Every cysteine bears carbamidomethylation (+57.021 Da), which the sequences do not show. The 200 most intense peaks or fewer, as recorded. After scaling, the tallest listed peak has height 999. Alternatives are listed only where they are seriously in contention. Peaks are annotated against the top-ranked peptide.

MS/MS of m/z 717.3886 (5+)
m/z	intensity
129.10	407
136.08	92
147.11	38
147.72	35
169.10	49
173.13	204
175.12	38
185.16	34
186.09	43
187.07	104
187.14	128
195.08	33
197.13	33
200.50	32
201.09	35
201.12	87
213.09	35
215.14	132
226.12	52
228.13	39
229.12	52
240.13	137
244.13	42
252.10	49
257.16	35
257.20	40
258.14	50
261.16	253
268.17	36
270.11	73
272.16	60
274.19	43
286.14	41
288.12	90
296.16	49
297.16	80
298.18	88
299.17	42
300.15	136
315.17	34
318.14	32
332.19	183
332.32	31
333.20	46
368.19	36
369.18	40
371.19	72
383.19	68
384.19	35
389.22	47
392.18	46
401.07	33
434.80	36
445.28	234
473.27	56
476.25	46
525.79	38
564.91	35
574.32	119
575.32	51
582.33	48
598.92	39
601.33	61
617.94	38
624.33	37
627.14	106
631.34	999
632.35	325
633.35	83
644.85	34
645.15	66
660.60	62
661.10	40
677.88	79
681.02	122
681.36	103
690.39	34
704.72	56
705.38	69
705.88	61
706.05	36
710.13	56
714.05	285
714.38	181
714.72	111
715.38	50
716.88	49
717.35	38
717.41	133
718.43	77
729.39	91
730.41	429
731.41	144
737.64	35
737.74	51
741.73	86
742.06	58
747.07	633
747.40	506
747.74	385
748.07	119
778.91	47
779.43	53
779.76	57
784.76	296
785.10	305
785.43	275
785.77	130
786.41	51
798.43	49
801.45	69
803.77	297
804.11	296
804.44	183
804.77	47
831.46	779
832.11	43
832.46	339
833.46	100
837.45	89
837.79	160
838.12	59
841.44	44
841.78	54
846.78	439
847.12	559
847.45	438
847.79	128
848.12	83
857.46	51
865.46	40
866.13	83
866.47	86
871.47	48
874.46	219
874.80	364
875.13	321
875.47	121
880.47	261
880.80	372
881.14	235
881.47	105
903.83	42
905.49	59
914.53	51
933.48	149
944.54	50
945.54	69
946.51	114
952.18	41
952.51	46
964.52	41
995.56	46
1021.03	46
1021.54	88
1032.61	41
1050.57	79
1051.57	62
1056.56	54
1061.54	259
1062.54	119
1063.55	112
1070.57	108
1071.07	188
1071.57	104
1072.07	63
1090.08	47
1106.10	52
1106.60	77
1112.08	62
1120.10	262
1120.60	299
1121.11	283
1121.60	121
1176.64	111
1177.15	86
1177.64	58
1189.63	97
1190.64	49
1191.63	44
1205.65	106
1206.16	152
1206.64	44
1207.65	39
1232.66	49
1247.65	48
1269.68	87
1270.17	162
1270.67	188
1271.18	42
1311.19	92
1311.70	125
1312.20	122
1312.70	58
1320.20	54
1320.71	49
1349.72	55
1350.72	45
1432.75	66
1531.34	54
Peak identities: y1-H2O 129.10, y1 147.11, b2-NH3 169.10, int(SL-CO) 173.13, int(QG) 186.09, int(GE) 187.07, int(TI-CO) 187.14, int(TI-H2O) 197.13, int(SL) 201.12, int(TI) 215.14, b5-H2O++ 228.13, int(TVG-H2O) 240.13, y2-NH3 244.13, int(QK) 257.16, int(TVG) 258.14, y2 261.16, int(GET-H2O) 270.11, int(VGE) 286.14, int(GET) 288.12, int(PAQ) 297.16, int(QAV) 299.17, int(IGE) 300.15, y3-NH3 315.17, y3 332.19, y3 13C 333.20, int(PAQA) 368.19, int(GELA) 371.19, y4 445.28, b5 473.27, y5 574.32, y5 13C 575.32, b6 601.33, y6 631.34, y6 13C 632.35, y6 13C2 633.35, b19+++ 681.02, b19+++ 13C 681.36, b20+++ 714.05, b20+++ 13C 714.38, b20+++ 13C2 714.72, b7 729.39, y7 730.41, y7 13C 731.41, b21+++ 747.07, b21+++ 13C 747.40, b21+++ 13C2 747.74, b21+++ 13C3 748.07, b15++ 778.91, b22+++ 784.76, b22+++ 13C 785.10, b22+++ 13C2 785.43, b22+++ 13C3 785.77, b8 786.41, b23+++ 803.77, b23+++ 13C 804.11, b23+++ 13C2 804.44, b23+++ 13C3 804.77, y8 831.46, y8 13C 832.46, y8 13C2 833.46, b24+++ 846.78, b24+++ 13C 847.12, b24+++ 13C2 847.45, b24+++ 13C3 847.79, b25+++ 880.47, b25+++ 13C 880.80, b25+++ 13C2 881.14, b25+++ 13C3 881.47, a9 905.49, b9 933.48, y9 944.54, y27+++ 952.18, y27+++ 13C 952.51, b19++ 1021.03, b19++ 13C 1021.54, b10 1061.54, b10 13C 1062.54, b10 13C2 1063.55, b20++ 1070.57, b20++ 13C 1071.07, b20++ 13C2 1071.57, b20++ 13C3 1072.07, b21++ 1120.10, b21++ 13C 1120.60, b21++ 13C2 1121.11, b21++ 13C3 1121.60, b22++ 1176.64, b22++ 13C 1177.15, b22++ 13C2 1177.64, b11 1189.63, b11 13C 1190.64, b11 13C2 1191.63, b24++ 1269.68, b24++ 13C 1270.17, b24++ 13C2 1270.67, b24++ 13C3 1271.18, b25-H2O++ 1311.19, b25-H2O++ 13C 1311.70, b25-H2O++ 13C2 1312.20, b25-H2O++ 13C3 1312.70, b25++ 1320.20, b25++ 13C 1320.71
Candidate: KGSSLQQGFQKPAQAVNRDVVIGETITVGELANK (prob. 0.99)
Formula: C155H260N46O51
Theoretical neutral mass: 3581.9166 Da
Backbone bonds with an ion: 23 of 33
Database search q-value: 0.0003
Protein: Translation initiation factor IF-2 (infB, P0A706)
Residues: 291-324
Protein's organism: Escherichia coli
Measured neutral mass: 3581.907 Da

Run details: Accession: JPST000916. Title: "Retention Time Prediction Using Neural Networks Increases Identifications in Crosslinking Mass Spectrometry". Source species: Escherichia coli. Sample conditions: material: Fanconi anaemia monoubiquitin ligase complex; extract: SCX fractionation; fraction: SCX 25 to 28. Protease: trypsin. The instrument was Q Exactive.